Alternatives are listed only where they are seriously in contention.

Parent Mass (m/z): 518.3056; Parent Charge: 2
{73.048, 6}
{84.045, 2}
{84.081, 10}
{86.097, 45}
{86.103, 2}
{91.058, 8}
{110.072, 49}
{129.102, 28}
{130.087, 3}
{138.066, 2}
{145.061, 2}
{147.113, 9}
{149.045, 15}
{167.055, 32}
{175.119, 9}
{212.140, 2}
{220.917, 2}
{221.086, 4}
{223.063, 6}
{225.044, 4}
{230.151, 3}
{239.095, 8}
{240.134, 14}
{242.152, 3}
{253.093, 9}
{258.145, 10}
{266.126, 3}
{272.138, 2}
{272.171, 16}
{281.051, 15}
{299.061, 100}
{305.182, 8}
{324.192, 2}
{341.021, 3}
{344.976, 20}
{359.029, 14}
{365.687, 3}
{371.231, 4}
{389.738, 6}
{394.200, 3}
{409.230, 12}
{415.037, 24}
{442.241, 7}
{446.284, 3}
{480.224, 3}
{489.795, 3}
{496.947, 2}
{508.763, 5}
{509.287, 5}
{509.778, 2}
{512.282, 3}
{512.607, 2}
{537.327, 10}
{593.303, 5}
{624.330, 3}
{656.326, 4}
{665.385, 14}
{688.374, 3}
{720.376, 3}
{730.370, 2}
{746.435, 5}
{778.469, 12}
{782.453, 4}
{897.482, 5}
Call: GSILQKHPR 0.99
Mods: none
Chemical formula: C45H78N16O12
Bond coverage: 8 of 8
Observed mass: 1034.597 Da
Peak annotations: 84.05: Imm-Q-NH3, 84.08: Imm-K-NH3, 86.10: Imm-L/I, 110.07: Imm-H, 145.06: b2, 175.12: y1, 230.15: a3, 240.13: b3-H2O, 258.15: b3, 272.17: y2, 371.23: b4, 389.74: y6++, 409.23: y3, 446.28: y7++, 489.80: y8++, 537.33: y4, 665.39: y5, 746.44: b7-H2O, 778.47: y6

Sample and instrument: The sample was taken from Homo sapiens. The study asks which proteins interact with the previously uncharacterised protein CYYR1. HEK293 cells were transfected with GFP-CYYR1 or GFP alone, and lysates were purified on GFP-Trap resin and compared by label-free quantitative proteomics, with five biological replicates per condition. Conditions of this sample: strain: HEK293; material: cell lysate; extract: GFP-Trap affinity pull-down. The digesting enzyme was trypsin. For these measurements the instrument was Q Exactive HF-X and fragmentation was done by HCD.